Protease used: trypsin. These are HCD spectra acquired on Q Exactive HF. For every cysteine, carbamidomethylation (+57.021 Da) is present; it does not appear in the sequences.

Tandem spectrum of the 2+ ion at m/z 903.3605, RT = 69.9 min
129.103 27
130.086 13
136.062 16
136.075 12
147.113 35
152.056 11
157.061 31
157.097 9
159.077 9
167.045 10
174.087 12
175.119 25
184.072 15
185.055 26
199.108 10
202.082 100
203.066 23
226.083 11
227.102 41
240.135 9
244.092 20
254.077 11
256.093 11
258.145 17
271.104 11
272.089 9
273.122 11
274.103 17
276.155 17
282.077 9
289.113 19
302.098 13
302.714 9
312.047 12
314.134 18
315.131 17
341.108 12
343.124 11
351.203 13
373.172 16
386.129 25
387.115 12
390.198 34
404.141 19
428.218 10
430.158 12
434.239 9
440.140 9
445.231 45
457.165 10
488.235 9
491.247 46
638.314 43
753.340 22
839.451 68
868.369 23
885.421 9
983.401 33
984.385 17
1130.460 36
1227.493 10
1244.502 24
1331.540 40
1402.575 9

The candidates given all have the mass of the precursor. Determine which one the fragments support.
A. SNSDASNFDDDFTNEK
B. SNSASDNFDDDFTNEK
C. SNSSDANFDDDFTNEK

A, sequence SNSDASNFDDDFTNEK.

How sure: 0.99
What each peak is:
202.082	b2
491.247	y4
638.314	y5
1331.540	y11
1130.460	y9
147.113	y1
390.198	y3
983.401	y8
129.103	y1-18
185.055	b2-17
386.129	b4-18
1244.502	y10
203.066	internal SD
868.369	y7
753.340	y6
244.092	internal NE
404.141	b4
289.113	b3
274.103	internal SDA
258.145	y2-18
276.155	y2
373.172	y3-17
184.072	b2-18
130.086	y1-17
174.087	a2
387.115	b4-17
256.093	internal SDA-18
271.104	b3-18
226.083	internal NE-18
457.165	b5-18
272.089	b3-17
1402.575	y12
159.077	internal AS